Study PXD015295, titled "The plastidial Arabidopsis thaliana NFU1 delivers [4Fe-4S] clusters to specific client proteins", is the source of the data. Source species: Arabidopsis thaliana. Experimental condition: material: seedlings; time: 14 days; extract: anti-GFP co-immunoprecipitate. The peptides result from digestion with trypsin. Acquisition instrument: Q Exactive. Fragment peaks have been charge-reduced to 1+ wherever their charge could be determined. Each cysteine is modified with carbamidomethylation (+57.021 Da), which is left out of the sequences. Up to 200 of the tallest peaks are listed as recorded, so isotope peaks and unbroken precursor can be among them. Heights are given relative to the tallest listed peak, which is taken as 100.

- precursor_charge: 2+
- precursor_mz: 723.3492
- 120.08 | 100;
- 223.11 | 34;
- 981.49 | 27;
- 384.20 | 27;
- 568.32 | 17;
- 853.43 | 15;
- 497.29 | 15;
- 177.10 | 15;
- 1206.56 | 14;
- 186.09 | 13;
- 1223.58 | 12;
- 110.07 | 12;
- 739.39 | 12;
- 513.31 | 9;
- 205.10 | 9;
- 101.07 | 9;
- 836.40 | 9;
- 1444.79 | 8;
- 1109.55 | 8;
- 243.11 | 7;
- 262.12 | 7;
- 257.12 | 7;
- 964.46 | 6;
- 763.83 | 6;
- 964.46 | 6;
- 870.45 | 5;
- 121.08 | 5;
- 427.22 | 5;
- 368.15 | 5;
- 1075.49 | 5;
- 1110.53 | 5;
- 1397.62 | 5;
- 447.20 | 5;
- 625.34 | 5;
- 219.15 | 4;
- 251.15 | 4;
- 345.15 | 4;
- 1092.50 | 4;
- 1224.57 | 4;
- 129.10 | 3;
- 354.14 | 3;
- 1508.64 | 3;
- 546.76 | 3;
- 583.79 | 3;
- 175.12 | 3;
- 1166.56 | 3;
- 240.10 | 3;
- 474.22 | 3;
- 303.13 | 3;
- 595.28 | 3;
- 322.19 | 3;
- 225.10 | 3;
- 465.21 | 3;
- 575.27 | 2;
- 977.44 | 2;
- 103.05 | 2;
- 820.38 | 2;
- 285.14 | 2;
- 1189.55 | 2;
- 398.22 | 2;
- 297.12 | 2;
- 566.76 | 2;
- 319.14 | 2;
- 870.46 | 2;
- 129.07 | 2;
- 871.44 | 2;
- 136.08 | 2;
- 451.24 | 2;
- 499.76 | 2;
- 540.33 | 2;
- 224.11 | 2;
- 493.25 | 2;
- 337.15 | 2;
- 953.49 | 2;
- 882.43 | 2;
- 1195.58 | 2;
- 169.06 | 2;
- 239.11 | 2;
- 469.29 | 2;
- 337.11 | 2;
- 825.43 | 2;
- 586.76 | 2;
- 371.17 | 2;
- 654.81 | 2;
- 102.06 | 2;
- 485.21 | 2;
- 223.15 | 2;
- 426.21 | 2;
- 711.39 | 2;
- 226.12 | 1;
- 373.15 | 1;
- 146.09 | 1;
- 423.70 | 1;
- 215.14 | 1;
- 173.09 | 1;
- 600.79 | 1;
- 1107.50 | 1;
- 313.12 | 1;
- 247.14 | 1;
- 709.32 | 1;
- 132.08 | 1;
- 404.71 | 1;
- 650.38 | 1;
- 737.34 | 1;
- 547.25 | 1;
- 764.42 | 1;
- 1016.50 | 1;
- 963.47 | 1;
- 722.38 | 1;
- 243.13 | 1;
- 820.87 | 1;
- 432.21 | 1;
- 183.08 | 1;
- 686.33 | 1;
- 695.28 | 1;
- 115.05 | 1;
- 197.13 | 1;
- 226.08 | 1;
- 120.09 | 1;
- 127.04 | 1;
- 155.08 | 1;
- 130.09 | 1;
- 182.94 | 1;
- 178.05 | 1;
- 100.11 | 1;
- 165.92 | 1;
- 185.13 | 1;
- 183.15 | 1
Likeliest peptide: VFHLAGNNQQGGFG (prob. 99%)
Calculated mass: 1444.6848 Da
Precursor mass error: -0.6 ppm
Cleavages seen: 11 of 13
Specificity: one end was not made by the enzyme
Ion assignments: imm Q = 101.07; imm H = 110.07; int(GG) = 115.05; imm F = 120.08; imm F M+1 = 121.08; int(AG) = 129.07; int(LA) = 185.13; int(QG) = 186.09; y2-H2O = 205.10; a2 = 219.15; y2 = 223.11; int(HL-CO) = 223.15; y2 M+1 = 224.11; int(NQ) = 243.11; b2 = 247.14; int(HL) = 251.15; int(QQ) = 257.12; y3-H2O = 262.12; int(FH) = 285.14; y4-H2O = 319.14; int(HLA) = 322.19; y4 = 337.15; int(NQQ) = 371.17; b3 = 384.20; int(FHL) = 398.22; b8²⁺ = 427.22; y5 = 465.21; a4 = 469.29; int(NNQQ) = 485.21; b4 = 497.29; a5 = 540.33; b10-NH3²⁺ = 546.76; b5 = 568.32; b11-NH3²⁺ = 575.27; b11²⁺ = 583.79; b6 = 625.34; a7 = 711.39; b7 = 739.39; b8-NH3 = 836.40; b8 = 853.43; a9 = 953.49; b9-H2O = 963.47; b9-NH3 = 964.46; b9 = 981.49; b10-NH3 = 1092.50; b10 = 1109.55; b11 = 1166.56; b12-NH3 = 1206.56; b12 = 1223.58